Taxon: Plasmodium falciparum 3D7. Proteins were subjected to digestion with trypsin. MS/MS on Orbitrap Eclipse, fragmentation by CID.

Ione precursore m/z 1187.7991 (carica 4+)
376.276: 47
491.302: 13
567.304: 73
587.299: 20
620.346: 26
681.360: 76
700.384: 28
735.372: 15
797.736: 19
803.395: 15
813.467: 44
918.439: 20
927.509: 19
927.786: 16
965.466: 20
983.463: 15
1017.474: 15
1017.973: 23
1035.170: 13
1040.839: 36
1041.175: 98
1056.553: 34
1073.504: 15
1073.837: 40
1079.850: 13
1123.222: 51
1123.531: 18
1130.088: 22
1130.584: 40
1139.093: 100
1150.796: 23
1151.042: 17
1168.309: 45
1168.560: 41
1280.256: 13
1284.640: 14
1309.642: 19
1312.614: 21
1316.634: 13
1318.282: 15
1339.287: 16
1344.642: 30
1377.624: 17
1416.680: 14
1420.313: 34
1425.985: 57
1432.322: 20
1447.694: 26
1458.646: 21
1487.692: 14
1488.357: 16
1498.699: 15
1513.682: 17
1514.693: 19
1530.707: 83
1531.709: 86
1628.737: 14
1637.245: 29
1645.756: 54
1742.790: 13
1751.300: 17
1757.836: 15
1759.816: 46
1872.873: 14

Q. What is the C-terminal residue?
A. Lysine (K)

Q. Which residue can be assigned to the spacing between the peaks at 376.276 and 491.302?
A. Spacing 115.026 -> aspartate (D), residue mass 115.027.

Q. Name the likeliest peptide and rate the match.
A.
- (+229.16)-NENLLNENNMDNINMQEK(+229.16)S(+79.97)ETEEDLDLERDEDK(+229.16), probability 95%
- (+229.16)-NENLLNENNMDNINMQEK(+229.16)SET(+79.97)EEDLDLERDEDK(+229.16), probability 5%

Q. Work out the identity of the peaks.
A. 1531.709: b_11 iso1; 1530.707: b_11; 681.360: y_9++; 567.304: y_7++; 1425.985: y_31+++; 376.276: y_1; 813.467: b_5; 1073.837: y_22+++ iso1; 1056.553: b_7; 700.384: b_4; 620.346: y_3; 1017.973: y_15-H3PO4++ iso1; 587.299: b_3; 918.439: y_13++; 927.509: b_6; 1514.693: b_11-NH3 iso1; 1513.682: b_11-NH3; 1073.504: y_22+++; 1017.474: y_15-H3PO4++; 1757.836: b_13; 803.395: y_11++; 735.372: y_4; 1284.640: b_9; 491.302: y_2